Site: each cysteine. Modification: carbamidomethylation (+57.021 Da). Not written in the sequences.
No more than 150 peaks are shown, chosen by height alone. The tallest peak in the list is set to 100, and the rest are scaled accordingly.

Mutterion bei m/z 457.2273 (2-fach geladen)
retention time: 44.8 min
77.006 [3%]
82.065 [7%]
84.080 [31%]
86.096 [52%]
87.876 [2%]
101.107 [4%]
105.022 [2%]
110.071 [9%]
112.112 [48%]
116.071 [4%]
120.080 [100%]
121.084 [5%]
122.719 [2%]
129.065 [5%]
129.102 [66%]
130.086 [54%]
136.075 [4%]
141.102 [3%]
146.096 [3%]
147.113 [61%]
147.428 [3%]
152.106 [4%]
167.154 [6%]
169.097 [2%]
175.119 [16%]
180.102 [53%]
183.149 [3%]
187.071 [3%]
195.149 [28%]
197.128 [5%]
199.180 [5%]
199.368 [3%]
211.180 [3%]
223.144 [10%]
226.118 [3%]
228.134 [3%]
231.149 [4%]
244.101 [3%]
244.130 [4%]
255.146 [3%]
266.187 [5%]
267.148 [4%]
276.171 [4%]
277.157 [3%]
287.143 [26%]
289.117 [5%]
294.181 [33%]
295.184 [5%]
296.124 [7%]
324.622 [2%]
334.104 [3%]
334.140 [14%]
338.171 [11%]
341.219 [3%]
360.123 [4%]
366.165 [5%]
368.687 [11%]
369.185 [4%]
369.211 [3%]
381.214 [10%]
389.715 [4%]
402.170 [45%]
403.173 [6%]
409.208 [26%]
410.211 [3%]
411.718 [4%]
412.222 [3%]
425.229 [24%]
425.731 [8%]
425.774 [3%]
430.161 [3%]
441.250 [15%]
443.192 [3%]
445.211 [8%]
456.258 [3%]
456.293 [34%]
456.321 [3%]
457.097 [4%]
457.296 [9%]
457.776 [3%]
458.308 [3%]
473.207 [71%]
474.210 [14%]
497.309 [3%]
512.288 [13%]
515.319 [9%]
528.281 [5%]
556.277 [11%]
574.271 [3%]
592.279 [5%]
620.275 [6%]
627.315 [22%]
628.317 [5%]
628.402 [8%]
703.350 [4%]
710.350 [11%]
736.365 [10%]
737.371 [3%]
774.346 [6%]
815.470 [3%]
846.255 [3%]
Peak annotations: 147.113 y1 +K; 294.181 y2 +F; 441.250 y3 +F; 512.288 y4 +A; 627.315 y5 +D; 774.346 y6 +M(+15.99); 287.143 b2 +(+26.02)-IM(+15.99); 402.170 b3 +D; 473.207 b4 +A; 620.275 b5 +F; 129.102 y1-H2O; 130.086 y1-NH3; 276.171 y2-H2O; 277.157 y2-NH3; 710.350 y6-CH4SO; 223.144 b2-CH4SO; 338.171 b3-CH4SO; 409.208 b4-CH4SO; 556.277 b5-CH4SO; 703.350 b6-CH4SO; 112.112 a1; 445.211 a4; 592.279 a5; 425.229 precursor-CH4SO²⁺; 187.071 int DA; 334.140 int DAF; 84.080 Imm-K-NH3; 86.096 Imm-L/I; 101.107 Imm-K; 120.080 Imm-F; 121.084 Imm-F M+1; 295.184 y2 M+1; 403.173 b3 M+1; 410.211 b4-CH4SO M+1; 425.731 precursor-CH4SO²⁺ M+1; 474.210 b4 M+1; 628.317 y5 M+1
Likeliest peptide: (+26.02)-IM(+15.99)DAFFK (90%)
PTMs: an acetaldehyde adduct on the N-terminus and oxidation on M2
Theoretical neutral mass: 912.4415 Da
Cleavages seen: 6 of 6
Order not shown by the fragments: none

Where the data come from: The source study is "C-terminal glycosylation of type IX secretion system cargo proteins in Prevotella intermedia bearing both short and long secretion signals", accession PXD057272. Species sampled: Prevotella intermedia ATCC 25611 = DSM 20706. Experimental condition: strain: ATCC 25611; medium: brain-heart infusion and tryptic soy broth with hemin, vitamin K and cysteine; time: 24 h growth. Proteins were cut into peptides with trypsin. The measurements were made on Orbitrap Fusion Lumos.